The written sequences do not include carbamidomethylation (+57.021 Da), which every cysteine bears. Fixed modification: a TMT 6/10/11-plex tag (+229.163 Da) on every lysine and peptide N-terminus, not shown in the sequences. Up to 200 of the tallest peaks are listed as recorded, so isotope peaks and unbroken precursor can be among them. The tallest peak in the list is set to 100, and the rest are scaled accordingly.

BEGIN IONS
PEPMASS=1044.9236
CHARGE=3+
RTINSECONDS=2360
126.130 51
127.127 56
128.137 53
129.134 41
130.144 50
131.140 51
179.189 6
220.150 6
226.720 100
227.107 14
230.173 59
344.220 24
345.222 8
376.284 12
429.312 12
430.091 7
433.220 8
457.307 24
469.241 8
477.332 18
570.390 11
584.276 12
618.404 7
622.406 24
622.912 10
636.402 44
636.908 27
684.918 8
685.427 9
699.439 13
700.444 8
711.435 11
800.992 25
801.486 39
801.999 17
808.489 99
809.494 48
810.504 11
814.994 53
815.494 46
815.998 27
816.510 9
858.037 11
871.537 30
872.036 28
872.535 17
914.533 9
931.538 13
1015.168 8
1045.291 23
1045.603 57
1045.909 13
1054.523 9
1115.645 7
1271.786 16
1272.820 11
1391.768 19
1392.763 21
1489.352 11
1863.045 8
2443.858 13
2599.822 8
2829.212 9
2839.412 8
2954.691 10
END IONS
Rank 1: NIIETNKPPYIPELEDPSFTK [90%]
Mods: only the fixed ones | Chemical formula: C136[13C]12H233N28[15N]3O42 | Share of listed intensity explained: 69% | Measured neutral mass: 3131.749 Da
Assigned peaks:
mz,ion
376.284,y1 +K
477.332,y2 +T
711.435,y4 +SF
808.489,y5 +P
1391.768,y10
344.220,b1 +N
457.307,b2 +I
570.390,b3 +I
699.439,b4 +E
914.533,b6 +TN
1271.786,b7 +K
636.402,b7²⁺
684.918,b8²⁺ +P
814.994,b10²⁺ +PY
871.537,b11²⁺ +I
429.312,a2
227.107,PE internal
433.220,PSFT internal
469.241,PELE internal
230.173,whole tag
126.130,reporter
127.127,reporter
128.137,reporter
129.134,reporter
130.144,reporter
131.140,reporter
345.222,b1+i
636.908,b7²⁺+i
685.427,b8²⁺+i
700.444,b4+i
809.494,y5+i
810.504,y5+2i
815.494,b10²⁺+i
815.998,b10²⁺+2i
816.510,b10²⁺+3i
872.036,b11²⁺+i
872.535,b11²⁺+2i
1392.763,y10+i

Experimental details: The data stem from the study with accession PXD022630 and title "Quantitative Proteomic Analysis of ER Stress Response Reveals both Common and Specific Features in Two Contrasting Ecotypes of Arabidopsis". The sample was prepared from Arabidopsis thaliana. Conditions of this sample: material: whole seedlings. Protease for the digest: trypsin. The spectra come from Q Exactive, and fragmentation was by HCD.